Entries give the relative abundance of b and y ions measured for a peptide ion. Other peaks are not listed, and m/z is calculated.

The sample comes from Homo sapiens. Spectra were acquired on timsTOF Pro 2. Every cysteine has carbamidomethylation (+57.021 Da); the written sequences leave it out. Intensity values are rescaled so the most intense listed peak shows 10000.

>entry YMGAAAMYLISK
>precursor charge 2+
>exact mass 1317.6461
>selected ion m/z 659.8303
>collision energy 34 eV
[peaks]
295.111=7192 [b2] / 347.229=6631 [y3] / 352.133=2585 [b3] / 423.170=10000 [b4] / 460.313=6855 [y4]
494.207=5059 [b5] / 565.244=2585 [b6] / 623.376=1124 [y5] / 754.417=3484 [y6] / 825.454=2472 [y7]
896.491=1124 [y8] / 967.528=2360 [y9] / 1024.550=4607 [y10] / 1155.590=5171 [y11]
END

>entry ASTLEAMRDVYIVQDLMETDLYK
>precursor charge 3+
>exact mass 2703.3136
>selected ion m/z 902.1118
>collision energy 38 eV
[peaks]
310.176=6768 [y2] / 373.208=7383 [b4] / 423.260=3999 [y3] / 537.766=6924 [b10++] / 538.287=9844 [y4]
619.298=8154 [b11++] / 628.297=8613 [y10++] / 639.335=7231 [y5] / 675.840=5845 [b12++] / 725.374=6152 [b13++]
768.377=2000 [y6] / 846.917=1692 [b15++] / 860.429=5386 [b8] / 899.418=3845 [y7] / 975.456=1846 [b9]
1012.502=1692 [y8] / 1074.525=1538 [b10] / 1127.529=8462 [y9] / 1237.588=4307 [b11] / 1255.588=8306 [y10]
1350.672=10000 [b12] / 1354.656=1692 [y11]
END

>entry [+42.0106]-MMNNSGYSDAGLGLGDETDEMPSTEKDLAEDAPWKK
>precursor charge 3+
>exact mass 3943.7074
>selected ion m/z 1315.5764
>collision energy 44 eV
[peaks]
558.340=3506 [y4] / 629.377=3376 [y5] / 1045.491=1559 [y18++] / 1057.568=9741 [y9] / 1096.015=4285 [y19++]
1331.613=10000 [y24++] / 1452.184=9351 [y27++] / 1553.214=3247 [y29++]
END

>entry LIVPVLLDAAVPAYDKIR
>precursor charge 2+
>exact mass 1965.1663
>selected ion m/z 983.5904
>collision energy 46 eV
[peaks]
288.203=10000 [y2] / 326.244=4553 [b3] / 416.298=1875 [y3] / 423.297=5000 [b4] / 531.325=893 [y4]
635.449=3303 [b6] / 748.533=893 [b7] / 862.478=2947 [y7] / 961.547=982 [y8] / 1005.634=2856 [b10]
1103.621=4285 [y10] / 1104.703=982 [b11] / 1218.648=893 [y11] / 1444.816=893 [y13] / 1640.937=2678 [y15]
END

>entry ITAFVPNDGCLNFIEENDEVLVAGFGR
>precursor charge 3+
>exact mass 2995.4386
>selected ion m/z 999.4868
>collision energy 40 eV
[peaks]
379.209=1146 [y3] / 433.245=6665 [b4] / 436.230=5728 [y4] / 507.267=7500 [y5] / 532.313=6353 [b5]
606.336=5625 [y6] / 719.420=10000 [y7] / 743.409=2812 [b7] / 858.436=3020 [b8] / 947.531=3020 [y9]
1062.558=4375 [y10] / 1075.488=1354 [b10] / 1176.601=5415 [y11] / 1233.074=5210 [y22++] / 1282.608=4062 [y23++]
1302.615=1042 [b12] / 1305.643=2188 [y12] / 1356.142=1042 [y24++] / 1434.686=2188 [y13] / 1449.683=1146 [b13]
1547.770=2396 [y14] / 1562.767=6147 [b14] / 1694.838=1146 [y15]
END

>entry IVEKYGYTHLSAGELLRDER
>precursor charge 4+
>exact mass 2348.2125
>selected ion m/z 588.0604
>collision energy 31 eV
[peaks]
213.160=2181 [b2] / 304.162=2637 [y2] / 342.202=1000 [b3] / 401.233=4272 [y6++] / 494.265=3545 [y8++]
529.783=4819 [y9++] / 573.299=6455 [y10++] / 575.290=2546 [y4] / 629.841=10000 [y11++] / 690.382=5728 [b6]
698.371=6636 [y12++] / 748.894=4910 [y13++] / 801.458=4092 [y6] / 831.430=7271 [b15++] / 853.445=3999 [b7]
858.937=6636 [y15++] / 940.469=9092 [y16++] / 1004.516=1000 [y17++] / 1145.591=2000 [y10]
END

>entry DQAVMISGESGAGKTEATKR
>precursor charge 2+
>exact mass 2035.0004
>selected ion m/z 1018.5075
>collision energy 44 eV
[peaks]
414.198=8389 [b4] / 475.299=8550 [y4] / 545.239=6934 [b5] / 604.341=3872 [y5] / 658.323=1613 [b6]
745.355=6611 [b7] / 833.484=6934 [y7] / 1018.564=10000 [y10] / 1105.596=5483 [y11] / 1203.531=3386 [b13]
1291.660=3547 [y13] / 1378.692=6289 [y14] / 1491.776=4355 [y15] / 1622.817=1613 [y16]
END